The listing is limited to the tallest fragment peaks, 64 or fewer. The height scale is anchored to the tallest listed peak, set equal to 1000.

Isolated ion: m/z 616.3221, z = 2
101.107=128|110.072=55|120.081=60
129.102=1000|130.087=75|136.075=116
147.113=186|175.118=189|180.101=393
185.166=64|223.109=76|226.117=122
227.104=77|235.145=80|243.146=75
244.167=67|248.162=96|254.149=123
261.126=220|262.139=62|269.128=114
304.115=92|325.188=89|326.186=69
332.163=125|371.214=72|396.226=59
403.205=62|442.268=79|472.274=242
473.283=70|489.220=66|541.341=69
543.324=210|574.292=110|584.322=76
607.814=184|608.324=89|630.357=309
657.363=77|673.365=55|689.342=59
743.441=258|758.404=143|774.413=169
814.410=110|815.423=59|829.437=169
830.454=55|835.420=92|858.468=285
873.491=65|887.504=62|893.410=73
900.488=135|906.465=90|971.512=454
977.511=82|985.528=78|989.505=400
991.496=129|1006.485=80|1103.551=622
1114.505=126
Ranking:
1) KNMDLSPTGIR: fairly high, 90%
Calculated monoisotopic mass: 1230.6391 Da; Mass error: -7.6 ppm; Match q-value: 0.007; Neutral mass: 1230.630 Da; Order not fixed by the main ion series: P7-I10
Ions assigned:
a1 101.107
y1 175.118
b2-NH3 226.117
b2 243.146
b4 489.220
y5 543.324
p-NH3++ 607.814
y6 630.357
y7 743.441
y8 858.468
y9-H2O 971.512
y9 989.505
y10 1103.551
Probably mixed in: IM[Oxidation]AAATGQPLDK [z=2] - y1 147.113, b2 261.126, y2 262.139, b3 332.163, y4 472.274, y7 758.404, y8 829.437

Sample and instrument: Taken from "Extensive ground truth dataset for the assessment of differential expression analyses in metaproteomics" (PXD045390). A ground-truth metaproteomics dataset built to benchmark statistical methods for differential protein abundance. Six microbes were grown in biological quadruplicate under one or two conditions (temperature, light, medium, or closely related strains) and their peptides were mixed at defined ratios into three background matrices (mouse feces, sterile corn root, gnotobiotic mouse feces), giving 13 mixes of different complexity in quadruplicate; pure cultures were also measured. Protease for the digest: trypsin. Precursors were fragmented using HCD; instrument: Orbitrap Exploris 480.